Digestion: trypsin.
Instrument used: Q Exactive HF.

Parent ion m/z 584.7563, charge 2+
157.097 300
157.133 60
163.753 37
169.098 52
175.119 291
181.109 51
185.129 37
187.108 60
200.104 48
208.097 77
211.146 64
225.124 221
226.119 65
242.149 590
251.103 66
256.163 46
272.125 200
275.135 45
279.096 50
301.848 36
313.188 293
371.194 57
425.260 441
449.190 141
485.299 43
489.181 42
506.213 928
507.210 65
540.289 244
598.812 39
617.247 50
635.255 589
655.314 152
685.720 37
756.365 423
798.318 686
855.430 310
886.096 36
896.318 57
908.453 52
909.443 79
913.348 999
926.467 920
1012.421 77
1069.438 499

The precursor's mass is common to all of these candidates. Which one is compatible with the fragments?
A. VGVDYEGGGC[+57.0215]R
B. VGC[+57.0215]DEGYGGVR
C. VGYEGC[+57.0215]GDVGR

Answer: A

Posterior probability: 99%
Fragment ions: 913.35 is y8 | 506.21 is y5 | 798.32 is y7 | 635.26 is y6 | 1069.44 is y10 | 157.10 is b2 | 175.12 is y1 | 272.13 is internal-GVD | 449.19 is y4 | 1012.42 is y9 | 251.10 is internal-DY-CO | 507.21 is internal-VDYE | 896.32 is y8-NH3 | 371.19 is b4 | 617.25 is y6-H2O | 279.10 is internal-DY | 256.16 is b3 | 489.18 is y5-NH3